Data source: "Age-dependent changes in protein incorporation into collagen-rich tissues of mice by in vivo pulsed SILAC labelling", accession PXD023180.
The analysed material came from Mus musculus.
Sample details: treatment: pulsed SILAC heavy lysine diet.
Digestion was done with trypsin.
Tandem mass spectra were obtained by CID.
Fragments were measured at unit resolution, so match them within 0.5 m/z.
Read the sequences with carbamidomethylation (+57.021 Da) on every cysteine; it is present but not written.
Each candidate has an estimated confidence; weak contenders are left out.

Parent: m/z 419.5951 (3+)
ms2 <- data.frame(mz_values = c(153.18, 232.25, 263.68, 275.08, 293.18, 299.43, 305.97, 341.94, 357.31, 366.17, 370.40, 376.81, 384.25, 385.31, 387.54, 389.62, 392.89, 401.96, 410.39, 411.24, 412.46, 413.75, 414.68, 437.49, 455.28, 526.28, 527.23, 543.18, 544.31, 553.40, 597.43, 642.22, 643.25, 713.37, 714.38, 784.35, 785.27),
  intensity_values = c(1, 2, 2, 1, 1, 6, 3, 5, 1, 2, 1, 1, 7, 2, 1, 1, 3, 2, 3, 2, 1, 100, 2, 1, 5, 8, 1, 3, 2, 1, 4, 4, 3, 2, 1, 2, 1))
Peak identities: 299.43 (y6++), 413.75 (parent-H2O+++), 455.28 (y4), 526.28 (y5), 527.23 (y5 iso1), 543.18 (b5-H2O), 597.43 (y6), 642.22 (b6-H2O), 713.37 (b7-H2O), 784.35 (b8-H2O), 785.27 (b8-H2O iso1)
Top hit: EEK[Label:13C(6)]PAVAAAPK[Label:13C(6)]K[Label:13C(6)] [99%]
Formula: C37[13C]18H95N15O17; Calculated mass: 1255.7634 Da; Mass error: +0.0 ppm; Intensity explained: 72%; Bond coverage: 3 of 11; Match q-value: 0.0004; Source protein: Alpha-crystallin B chain (Cryab, P23927); Order taken from the database: E1-V6, A9-K12